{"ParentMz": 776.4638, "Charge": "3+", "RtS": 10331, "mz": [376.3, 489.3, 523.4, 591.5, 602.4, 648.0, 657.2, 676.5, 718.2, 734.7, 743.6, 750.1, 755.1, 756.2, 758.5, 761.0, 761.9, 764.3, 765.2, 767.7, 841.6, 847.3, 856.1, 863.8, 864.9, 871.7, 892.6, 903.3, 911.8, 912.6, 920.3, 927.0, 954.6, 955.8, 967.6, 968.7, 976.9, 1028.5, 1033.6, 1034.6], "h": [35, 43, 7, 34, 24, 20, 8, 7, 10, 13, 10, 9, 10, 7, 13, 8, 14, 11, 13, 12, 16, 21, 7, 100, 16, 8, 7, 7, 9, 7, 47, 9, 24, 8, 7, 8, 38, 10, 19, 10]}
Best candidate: [+229.1629]-DQLALAIGK[+42.0106]LGENMILK[+229.1629]
Match probability: 99%
Calculated monoisotopic mass: 2326.3700 Da
Bond coverage: 10 of 16
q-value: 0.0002
Source protein: Elongation factor Ts, mitochondrial (TSFM, P43897)
Position in protein: 184-200
Organism: Homo sapiens
Measured neutral mass: 2326.370 Da
Labelled peaks: 376.3: y(1) | 489.3: y(2) | 591.5: b(9)²⁺ | 602.4: y(3) | 648.0: b(10)²⁺ | 657.2: b(4) | 676.5: b(11)²⁺ | 841.6: b(6) | 863.8: b(14)²⁺ | 871.7: y(14)²⁺ | 920.3: b(15)²⁺ | 954.6: b(7) | 955.8: b(7) iso1 | 967.6: b(16)-H2O²⁺ | 976.9: b(16)²⁺ | 1033.6: y(7) | 1034.6: y(7) iso1

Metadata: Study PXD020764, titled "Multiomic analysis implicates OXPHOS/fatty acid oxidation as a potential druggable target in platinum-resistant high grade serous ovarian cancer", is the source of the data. The biological source of the sample is Homo sapiens. Enzymatic digestion was performed using trypsin. The mass spectrometer used was Orbitrap Fusion, with CID as the fragmentation method. Fragment masses are of low resolution, good to about 0.5 m/z.